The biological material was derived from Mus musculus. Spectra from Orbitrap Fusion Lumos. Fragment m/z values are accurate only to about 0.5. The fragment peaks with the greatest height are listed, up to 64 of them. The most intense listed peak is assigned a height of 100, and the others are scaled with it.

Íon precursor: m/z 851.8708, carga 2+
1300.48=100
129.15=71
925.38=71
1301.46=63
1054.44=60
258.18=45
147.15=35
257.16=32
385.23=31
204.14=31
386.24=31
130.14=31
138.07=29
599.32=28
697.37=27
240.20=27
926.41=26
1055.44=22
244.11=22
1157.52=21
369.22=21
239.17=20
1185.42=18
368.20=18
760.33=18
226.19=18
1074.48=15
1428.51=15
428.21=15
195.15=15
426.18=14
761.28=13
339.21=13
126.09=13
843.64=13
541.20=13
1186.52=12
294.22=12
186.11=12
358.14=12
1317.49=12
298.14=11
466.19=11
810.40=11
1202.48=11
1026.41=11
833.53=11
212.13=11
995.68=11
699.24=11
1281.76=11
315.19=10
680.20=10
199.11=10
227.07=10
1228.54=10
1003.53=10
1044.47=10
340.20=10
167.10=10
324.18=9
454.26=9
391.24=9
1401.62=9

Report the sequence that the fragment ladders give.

Precursor neutral mass is 1701.727 Da (m/z 851.8708, charge state 2+).

b series (read from the N-terminus; start 1.007, a proton):
b2 227.07: +226.06 = a gap, perhaps E + P, or L/I + L/I
b3 298.14: +71.07 = A
b4 426.18: +128.04 = K/Q
b5 541.20: +115.02 = D
b6 697.37: +156.17 = R
b7 810.40: +113.03 = L/I
b8 925.38: +114.98 = D
b9 1054.44: +129.06 = E
b10 1185.42: +130.98 = M
b11 1300.48: +115.06 = D
b12 1428.51: +128.03 = K/Q
Step from the last b ion to MH+ less water: 256.21 = tentatively K/Q + K/Q

Combined: (226.06 Da)A(K/Q)DRLDEMD(K/Q)(256.21 Da). These steps give only the mass of each gap. Leu and Ile weigh the same, so both are written L.

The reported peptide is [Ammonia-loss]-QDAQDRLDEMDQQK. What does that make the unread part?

The gap of 226.06 is [Ammonia-loss]-QD, calculated 226.059.
The gap of 256.21 is QK, calculated 256.154.
Its calculated mass is 1701.726 Da, and the precursor gives 1701.727.

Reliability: 0.99
Annotated peaks: 1300.48 -> b11, 129.15 -> y1-18, 925.38 -> b8, 1301.46 -> b11 isotope, 1054.44 -> b9, 258.18 -> y2-17, 147.15 -> y1, 257.16 -> y2-18, 385.23 -> y3-18, 697.37 -> b6, 926.41 -> b8 isotope, 1055.44 -> b9 isotope, 1157.52 -> a10, 1185.42 -> b10, 760.33 -> y6-18, 1428.51 -> b12, 426.18 -> b4, 541.20 -> b5, 1186.52 -> b10 isotope, 298.14 -> b3, 810.40 -> b7, 1026.41 -> a9, 680.20 -> b6-17, 199.11 -> a2, 227.07 -> b2